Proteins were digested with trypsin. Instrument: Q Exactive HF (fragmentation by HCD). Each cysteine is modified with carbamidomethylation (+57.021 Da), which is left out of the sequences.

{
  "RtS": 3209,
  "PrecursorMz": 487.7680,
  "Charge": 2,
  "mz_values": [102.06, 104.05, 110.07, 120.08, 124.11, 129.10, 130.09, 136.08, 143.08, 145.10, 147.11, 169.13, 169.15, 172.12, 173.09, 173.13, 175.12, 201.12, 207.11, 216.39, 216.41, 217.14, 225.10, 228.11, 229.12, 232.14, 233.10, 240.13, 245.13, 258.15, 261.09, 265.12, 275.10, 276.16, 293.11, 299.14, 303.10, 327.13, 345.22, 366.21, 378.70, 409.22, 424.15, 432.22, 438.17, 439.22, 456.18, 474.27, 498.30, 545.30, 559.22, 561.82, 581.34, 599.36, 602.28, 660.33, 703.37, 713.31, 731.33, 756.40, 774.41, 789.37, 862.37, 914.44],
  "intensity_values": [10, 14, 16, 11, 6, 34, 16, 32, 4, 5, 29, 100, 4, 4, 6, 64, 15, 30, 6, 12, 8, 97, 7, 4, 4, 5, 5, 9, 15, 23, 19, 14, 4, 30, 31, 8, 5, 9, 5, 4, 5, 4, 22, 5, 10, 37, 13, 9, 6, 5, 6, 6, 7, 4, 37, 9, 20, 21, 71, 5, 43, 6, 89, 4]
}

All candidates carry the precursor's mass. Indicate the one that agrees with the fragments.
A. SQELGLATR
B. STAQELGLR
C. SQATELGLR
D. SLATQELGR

D fits best. Matched fragment ions of the b and y series: 1 for A, 2 for B, 2 for C and 7 for D.

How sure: very strong
Peak labels:
y1 175.12
y2 232.14
y3 345.22
y4 474.27
y6 703.37
y7 774.41
b2 201.12
y7-H2O 756.40
y7-H2O(2+) 378.70
a2 173.13
imm. E 102.06
Probable co-eluting peptide: IMEYYEK/2 at m/z 488.23, with y1 147.11, b2 245.13, y2 276.16, y3 439.22, y4 602.28, y5 731.33, y6 862.37